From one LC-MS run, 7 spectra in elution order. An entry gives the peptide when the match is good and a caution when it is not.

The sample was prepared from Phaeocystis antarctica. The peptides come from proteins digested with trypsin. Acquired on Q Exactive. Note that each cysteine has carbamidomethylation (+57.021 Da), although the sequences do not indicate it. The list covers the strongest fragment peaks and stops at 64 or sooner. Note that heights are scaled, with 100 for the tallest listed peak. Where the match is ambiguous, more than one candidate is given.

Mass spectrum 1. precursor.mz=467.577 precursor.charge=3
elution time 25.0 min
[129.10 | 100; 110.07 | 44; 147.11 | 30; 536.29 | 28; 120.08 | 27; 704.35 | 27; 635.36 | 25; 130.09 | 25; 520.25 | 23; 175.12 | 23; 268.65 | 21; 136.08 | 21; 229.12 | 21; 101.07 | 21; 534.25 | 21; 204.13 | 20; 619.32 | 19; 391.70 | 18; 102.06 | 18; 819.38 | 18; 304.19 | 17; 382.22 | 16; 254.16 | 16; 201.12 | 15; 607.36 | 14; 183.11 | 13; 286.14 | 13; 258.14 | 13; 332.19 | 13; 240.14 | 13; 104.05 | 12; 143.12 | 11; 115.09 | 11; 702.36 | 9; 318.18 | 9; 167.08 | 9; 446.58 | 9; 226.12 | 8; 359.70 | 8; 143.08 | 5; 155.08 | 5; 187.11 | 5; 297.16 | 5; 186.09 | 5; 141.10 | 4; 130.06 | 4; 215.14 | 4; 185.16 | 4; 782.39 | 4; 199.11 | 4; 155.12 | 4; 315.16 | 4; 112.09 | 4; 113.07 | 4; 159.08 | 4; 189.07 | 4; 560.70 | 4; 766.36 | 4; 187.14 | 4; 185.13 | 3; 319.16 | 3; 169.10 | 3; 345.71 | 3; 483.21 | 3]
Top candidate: PRQPGVM[+15.9949]VGMGQK (0.99)
Bond coverage: 9 of 12 | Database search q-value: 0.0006 | Protein's organism: Phaeocystis antarctica | Measured neutral mass: 1399.709 Da
Fragment annotation:
101.07	imm(Q)
104.05	imm(M)
112.09	imm(R-17)
129.10	y1-18
130.09	y1-17
147.11	y1
240.14	b4^2+
254.16	b2
258.14	y2-17
268.65	b5^2+
315.16	y3-17
318.18	b6^2+
332.19	y3
382.22	b3
391.70	b7^2+
520.25	y5
536.29	b5
607.36	a6
619.32	y6
635.36	b6
702.36	y7-64
766.36	y7
782.39	b7

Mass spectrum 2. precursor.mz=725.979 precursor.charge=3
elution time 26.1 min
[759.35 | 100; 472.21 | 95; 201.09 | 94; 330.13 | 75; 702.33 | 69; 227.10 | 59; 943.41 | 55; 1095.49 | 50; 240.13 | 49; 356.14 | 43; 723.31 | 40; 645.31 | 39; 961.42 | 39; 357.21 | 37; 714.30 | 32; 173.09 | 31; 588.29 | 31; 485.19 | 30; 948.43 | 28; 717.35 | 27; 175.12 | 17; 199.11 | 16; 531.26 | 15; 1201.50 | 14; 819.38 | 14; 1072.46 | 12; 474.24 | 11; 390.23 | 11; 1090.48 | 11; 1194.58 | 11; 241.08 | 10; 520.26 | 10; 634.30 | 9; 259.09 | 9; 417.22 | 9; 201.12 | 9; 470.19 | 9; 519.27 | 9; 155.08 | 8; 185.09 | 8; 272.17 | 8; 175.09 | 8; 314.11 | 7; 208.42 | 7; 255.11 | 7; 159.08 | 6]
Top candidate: AEEVTGGSPEEEW[+15.9949]GGGGGGGGGAR (0.90)
Bond coverage: 13 of 23 | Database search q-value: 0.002 | Protein's organism: Phaeocystis antarctica | Measured neutral mass: 2174.915 Da
Fragment annotation:
159.08	int(TG)
173.09	a2
175.12	y1
185.09	int(SP)
199.11	int(PE-28)
201.09	b2
201.12	int(VT)
227.10	int(PE)
241.08	int(EE-18)
259.09	int(EE)
330.13	b3
356.14	int(PEE)
417.22	y5
474.24	y6
485.19	int(PEEE)
531.26	y7
588.29	y8
645.31	y9
702.33	y10
714.30	y16-18^2+
723.31	y16^2+
759.35	y11
961.42	y12
1072.46	y13-18
1090.48	y13
1201.50	y14-18

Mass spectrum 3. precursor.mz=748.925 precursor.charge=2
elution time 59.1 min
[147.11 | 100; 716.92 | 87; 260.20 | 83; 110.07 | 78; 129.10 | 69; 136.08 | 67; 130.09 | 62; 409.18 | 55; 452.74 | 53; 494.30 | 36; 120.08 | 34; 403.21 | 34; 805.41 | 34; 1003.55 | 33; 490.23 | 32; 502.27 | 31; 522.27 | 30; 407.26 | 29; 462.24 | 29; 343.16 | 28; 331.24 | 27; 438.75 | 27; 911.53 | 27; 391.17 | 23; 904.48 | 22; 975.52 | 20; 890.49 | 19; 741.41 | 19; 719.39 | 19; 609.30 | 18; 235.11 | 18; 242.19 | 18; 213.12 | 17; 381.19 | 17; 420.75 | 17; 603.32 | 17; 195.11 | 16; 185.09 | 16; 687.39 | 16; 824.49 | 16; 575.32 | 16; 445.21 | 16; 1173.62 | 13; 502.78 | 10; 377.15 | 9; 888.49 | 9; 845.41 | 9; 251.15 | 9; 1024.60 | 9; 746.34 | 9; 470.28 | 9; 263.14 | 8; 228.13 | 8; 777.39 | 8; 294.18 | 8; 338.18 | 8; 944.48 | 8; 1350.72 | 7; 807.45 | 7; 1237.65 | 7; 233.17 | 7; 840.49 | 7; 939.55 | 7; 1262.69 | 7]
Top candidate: no confident match
Measured neutral mass: 1495.835 Da

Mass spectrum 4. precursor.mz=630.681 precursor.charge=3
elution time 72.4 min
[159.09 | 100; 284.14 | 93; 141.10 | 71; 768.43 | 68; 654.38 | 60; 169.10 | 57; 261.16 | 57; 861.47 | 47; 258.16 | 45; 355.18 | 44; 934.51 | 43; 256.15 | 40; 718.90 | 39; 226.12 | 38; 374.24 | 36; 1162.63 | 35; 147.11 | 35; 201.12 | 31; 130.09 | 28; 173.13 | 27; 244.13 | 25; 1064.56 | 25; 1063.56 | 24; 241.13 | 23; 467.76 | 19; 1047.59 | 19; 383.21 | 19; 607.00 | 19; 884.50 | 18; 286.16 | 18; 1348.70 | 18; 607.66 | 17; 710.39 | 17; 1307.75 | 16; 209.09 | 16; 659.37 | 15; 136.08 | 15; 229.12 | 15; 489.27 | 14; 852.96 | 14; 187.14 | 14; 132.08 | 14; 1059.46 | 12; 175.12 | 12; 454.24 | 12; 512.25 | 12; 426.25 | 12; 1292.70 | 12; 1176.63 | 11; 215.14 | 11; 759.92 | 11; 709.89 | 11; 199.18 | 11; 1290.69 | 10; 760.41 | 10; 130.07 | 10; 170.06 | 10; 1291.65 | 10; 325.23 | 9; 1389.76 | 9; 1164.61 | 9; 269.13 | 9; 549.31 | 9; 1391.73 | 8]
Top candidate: APWVEPLR[+14.0157]GPNGLDLNK (0.85)
Bond coverage: 10 of 16 | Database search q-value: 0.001 | Protein's organism: Phaeocystis antarctica | Measured neutral mass: 1889.021 Da
Fragment annotation:
130.09	y1-17
141.10	a2
147.11	y1
159.09	imm(W)
169.10	b2
201.12	int(VE-28)
229.12	int(VE)
244.13	y2-17
256.15	int(PW-28)
258.16	int(WV-28)
261.16	y2
284.14	int(PW)
286.16	int(WV)
355.18	b3
374.24	y3
383.21	int(PWV)
426.25	a4
454.24	b4
489.27	y4
512.25	int(PWVE)
549.31	y10^2+
654.38	y12^2+
659.37	y6
709.89	y13-18^2+
710.39	y13-17^2+
718.90	y13^2+
759.92	y14-17^2+
768.43	y14^2+
852.96	y15-17^2+
861.47	y15^2+
1307.75	y12

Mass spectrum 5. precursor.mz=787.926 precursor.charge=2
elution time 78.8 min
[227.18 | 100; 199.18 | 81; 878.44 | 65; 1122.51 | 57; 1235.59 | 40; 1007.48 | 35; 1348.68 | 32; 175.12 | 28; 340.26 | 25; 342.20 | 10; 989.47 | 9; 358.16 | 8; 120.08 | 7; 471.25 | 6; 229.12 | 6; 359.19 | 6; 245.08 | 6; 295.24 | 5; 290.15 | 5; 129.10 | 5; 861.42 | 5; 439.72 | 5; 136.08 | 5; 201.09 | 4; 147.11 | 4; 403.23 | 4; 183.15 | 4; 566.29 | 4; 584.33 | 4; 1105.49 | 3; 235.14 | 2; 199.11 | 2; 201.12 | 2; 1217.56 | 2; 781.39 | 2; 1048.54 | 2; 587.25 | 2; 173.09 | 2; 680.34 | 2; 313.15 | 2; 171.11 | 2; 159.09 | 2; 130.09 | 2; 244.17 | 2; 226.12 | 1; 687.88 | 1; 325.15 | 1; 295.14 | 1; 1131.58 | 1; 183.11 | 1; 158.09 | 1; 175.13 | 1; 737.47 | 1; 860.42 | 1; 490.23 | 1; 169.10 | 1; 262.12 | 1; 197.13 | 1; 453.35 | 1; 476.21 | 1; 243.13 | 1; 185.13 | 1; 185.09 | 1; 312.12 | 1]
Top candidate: IIILDEPTNYLDR (0.99)
Bond coverage: 11 of 12 | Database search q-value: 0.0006 | Protein's organism: Phaeocystis antarctica | Measured neutral mass: 1573.837 Da | Specificity: one end was not made by the enzyme
Fragment annotation:
136.08	imm(Y)
158.09	y1-17
171.11	int(PT-28)
175.12	y1
199.11	int(PT)
199.18	a2
201.12	int(LD-28)
227.18	b2
229.12	int(LD)
245.08	int(DE)
290.15	y2
295.14	int(PTN-18)
313.15	int(PTN)
340.26	b3
342.20	int(ILD)
358.16	int(LDE)
403.23	y3
439.72	y7^2+
471.25	int(ILDE)
476.21	int(PTNY)
566.29	y4
680.34	y5
781.39	y6
861.42	y7-17
878.44	y7
989.47	y8-18
1007.48	y8
1122.51	y9
1235.59	y10
1348.68	y11

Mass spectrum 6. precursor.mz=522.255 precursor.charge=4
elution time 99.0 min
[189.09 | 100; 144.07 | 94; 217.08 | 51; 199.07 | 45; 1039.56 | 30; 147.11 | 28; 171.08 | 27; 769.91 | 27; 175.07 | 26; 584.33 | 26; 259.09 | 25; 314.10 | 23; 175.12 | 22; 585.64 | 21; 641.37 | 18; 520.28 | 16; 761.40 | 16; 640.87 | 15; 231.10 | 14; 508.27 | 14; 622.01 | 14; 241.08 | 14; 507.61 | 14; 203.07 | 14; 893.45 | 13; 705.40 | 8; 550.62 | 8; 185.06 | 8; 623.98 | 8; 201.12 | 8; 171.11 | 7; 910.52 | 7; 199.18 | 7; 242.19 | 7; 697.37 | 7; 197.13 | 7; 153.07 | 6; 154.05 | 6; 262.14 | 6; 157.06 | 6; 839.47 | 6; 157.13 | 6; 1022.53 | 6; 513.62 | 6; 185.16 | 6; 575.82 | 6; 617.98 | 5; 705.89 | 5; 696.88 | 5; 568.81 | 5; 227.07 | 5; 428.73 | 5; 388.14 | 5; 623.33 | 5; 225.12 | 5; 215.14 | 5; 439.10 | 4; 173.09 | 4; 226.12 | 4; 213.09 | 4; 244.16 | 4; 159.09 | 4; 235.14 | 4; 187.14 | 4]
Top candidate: DTDSEEELKEAFR[+28.0313]VFDK (0.85)
Bond coverage: 12 of 16 | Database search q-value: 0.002 | Protein's organism: Phaeocystis antarctica | Measured neutral mass: 2084.991 Da
Fragment annotation:
147.11	y1
175.07	int(DS-28)
185.06	int(DS-18)
189.09	a2
199.07	b2-18
203.07	int(DS)
217.08	b2
231.10	int(EE-28)
241.08	int(EE-18)
242.19	int(LK)
259.09	int(EE)
262.14	y2
314.10	b3-18
388.14	int(EEE)
508.27	y4
513.62	y12^3+
520.28	y8^2+
575.82	y9-17^2+
584.33	y9^2+
585.64	y14^3+
623.98	y15^3+
640.87	y10^2+
641.37	y10^2+ 13C
696.88	y11-17^2+
705.40	y11^2+
761.40	y12-17^2+
769.91	y12^2+
839.47	y6
910.52	y7
1022.53	y8-17
1039.56	y8

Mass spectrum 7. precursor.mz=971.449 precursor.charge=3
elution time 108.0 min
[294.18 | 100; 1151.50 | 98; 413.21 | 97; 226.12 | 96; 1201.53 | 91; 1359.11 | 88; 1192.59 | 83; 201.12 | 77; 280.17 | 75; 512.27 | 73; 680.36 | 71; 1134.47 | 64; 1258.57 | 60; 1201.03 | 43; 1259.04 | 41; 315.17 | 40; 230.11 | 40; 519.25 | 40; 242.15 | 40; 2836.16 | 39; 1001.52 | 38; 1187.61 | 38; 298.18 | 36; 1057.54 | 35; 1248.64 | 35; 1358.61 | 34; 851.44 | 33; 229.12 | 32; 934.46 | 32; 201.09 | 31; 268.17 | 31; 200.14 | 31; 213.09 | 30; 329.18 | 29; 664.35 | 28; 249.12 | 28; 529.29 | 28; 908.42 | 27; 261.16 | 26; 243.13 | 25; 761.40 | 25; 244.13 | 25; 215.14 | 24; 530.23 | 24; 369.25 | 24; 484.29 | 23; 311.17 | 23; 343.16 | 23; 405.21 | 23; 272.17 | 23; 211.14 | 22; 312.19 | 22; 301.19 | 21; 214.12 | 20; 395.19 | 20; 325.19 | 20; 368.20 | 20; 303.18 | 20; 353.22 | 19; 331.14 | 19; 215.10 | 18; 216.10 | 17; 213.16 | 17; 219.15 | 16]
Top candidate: VPTVDVSVVDLTCELETACTYDEFK and a sodium ion in place of a proton (+21.982 Da), position not fixed by the fragments (0.40)
Measured neutral mass: 2911.325 Da
Fragment annotation:
280.17	b3-18
294.18	y2
298.18	b3
405.21	y3-18
413.21	int(PTVD)
512.27	b5
680.36	b7-18
1134.47	y9
1151.50	y19^2+
1201.03	y20^2+
1201.53	y20^2+ 13C
1358.61	y23^2+
1359.11	y23^2+ 13C